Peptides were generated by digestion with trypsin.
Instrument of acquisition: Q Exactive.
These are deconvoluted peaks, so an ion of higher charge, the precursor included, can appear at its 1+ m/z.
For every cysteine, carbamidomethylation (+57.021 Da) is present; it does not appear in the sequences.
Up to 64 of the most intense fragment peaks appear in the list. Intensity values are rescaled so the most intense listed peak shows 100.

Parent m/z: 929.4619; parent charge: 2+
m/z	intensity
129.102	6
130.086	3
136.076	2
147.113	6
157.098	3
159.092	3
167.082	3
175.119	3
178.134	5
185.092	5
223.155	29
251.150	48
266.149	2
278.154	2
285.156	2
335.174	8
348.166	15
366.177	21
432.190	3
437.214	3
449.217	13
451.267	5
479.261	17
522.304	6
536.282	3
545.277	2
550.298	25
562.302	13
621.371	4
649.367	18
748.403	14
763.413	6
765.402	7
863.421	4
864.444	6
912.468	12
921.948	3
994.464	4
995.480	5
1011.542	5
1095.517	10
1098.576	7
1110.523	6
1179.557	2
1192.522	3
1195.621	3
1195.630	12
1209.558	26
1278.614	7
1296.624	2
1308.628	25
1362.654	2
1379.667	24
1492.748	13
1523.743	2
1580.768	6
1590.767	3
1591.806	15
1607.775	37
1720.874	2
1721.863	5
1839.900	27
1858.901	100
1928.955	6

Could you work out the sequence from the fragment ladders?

The precursor has m/z 929.4619 and charge 2+, which gives a neutral mass of 1856.909 Da.

Take water plus a proton (19.018) as the start and read the y series from the C-terminus:
y1 147.113: +128.095 = K
y2 278.154: +131.041 = M
y3 335.174: +57.020 = G
y4 449.217: +114.043 = N
y5 562.302: +113.085 = L/I
y7 748.403: +186.101 = possibly S + V
y8 863.421: +115.018 = D
y9 994.464: +131.043 = M
y10 1095.517: +101.053 = T
y11 1209.558: +114.041 = N
y12 1308.628: +99.070 = V
y13 1379.667: +71.039 = A
y14 1492.748: +113.081 = L/I
y15 1607.775: +115.027 = D
y16 1720.874: +113.099 = L/I
The whole peptide (MH+) lies 137.04 above the last y ion, matching H

b series | from N-terminus | start H+ (1.007):
b2 251.150: +250.143 = possibly H + L/I
b3 366.177: +115.027 = D
b4 479.261: +113.084 = L/I
b5 550.298: +71.037 = A
b6 649.367: +99.069 = V
b7 763.413: +114.046 = N
b? 1110.523: +347.110 = an unread stretch
b? 1296.624: +186.101 = possibly S + V
b? 1523.743: +227.119 = possibly A + R, or L/I + N, or Q + V
b? 1580.768: +57.025 = G
Gap between the last b ion and the whole peptide (MH+, less water): 259.14 = possibly K + M

Partial sequence: HLDLAVNTMD[186.101]LNGMK. L stands for leucine or isoleucine, which have the same mass.

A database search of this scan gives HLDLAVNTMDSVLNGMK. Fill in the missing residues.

- SV: calculated 186.100, observed 186.101
The peptide's calculated mass is 1856.912 Da.

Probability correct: 99%
Peak annotations:
y(1)-H2O: 129.10
y(1)-NH3: 130.09
y(1): 147.11
a(2): 223.16
b(2): 251.15
y(2): 278.15
int. AVN: 285.16
y(3): 335.17
b(3)-H2O: 348.17
b(3): 366.18
y(4)-NH3: 432.19
y(4): 449.22
a(4): 451.27
b(4): 479.26
a(5): 522.30
y(5)-NH3: 545.28
b(5): 550.30
y(5): 562.30
a(6): 621.37
b(6): 649.37
y(7): 748.40
b(7): 763.41
y(8): 863.42
y(9): 994.46
y(10): 1095.52
b(10): 1110.52
y(11)-NH3: 1192.52
y(11): 1209.56
b(12)-H2O: 1278.61
b(12): 1296.62
y(12): 1308.63
y(13): 1379.67
y(14): 1492.75
b(14): 1523.74
b(15): 1580.77
y(15): 1607.78
y(16): 1720.87
y(16) isotope: 1721.86